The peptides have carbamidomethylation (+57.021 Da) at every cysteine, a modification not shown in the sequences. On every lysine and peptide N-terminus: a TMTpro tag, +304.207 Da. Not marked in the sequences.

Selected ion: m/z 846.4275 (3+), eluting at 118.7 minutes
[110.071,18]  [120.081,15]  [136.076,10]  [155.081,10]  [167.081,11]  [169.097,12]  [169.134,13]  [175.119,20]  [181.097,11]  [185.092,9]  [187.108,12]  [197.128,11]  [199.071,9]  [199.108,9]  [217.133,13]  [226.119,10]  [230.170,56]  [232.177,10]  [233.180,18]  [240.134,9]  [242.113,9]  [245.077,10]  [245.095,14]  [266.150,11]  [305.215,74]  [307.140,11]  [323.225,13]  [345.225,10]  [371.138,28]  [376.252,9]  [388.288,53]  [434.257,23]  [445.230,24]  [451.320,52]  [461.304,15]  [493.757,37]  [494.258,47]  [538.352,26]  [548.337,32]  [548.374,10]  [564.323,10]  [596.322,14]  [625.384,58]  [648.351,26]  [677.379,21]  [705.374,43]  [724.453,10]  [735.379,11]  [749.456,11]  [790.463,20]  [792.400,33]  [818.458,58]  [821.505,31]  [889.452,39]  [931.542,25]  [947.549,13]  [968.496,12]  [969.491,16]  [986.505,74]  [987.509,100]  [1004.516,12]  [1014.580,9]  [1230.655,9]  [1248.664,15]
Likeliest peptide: EVDGLLTSEPM[Oxidation]GS[Phospho]PVSSK (firm)
Modifications: oxidation on M11 and phosphorylation on S13; Formula: C93[13C]14H180N21[15N]4O40PS; Monoisotopic mass: 2536.2629 Da; Mass error: -0.9 ppm; Explained intensity: 36%; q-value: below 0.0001; Protein: Ataxin-2-like protein (ATXN2L, Q8WWM7); Protein's organism: Homo sapiens; Measured neutral mass: 2536.261 Da
Fragment assignments:
- intact tag, 305.215
- b1, 434.257
- y1, 451.320
- y2, 538.352
- y9-98^2+, 596.322
- y3, 625.384
- b3, 648.351
- a4, 677.379
- b4, 705.374
- y4, 724.453
- a5, 790.463
- b5, 818.458
- y5, 821.505
- b6, 931.542
- y7-98, 947.549
- b7-18, 1014.580
- b9-18, 1230.655
- b9, 1248.664

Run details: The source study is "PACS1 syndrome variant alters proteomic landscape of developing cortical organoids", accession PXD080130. Source species: Homo sapiens. Conditions of this sample: material: cortical organoids. The protease used was trypsin. The spectra come from Orbitrap Fusion Lumos, and fragmentation was by HCD.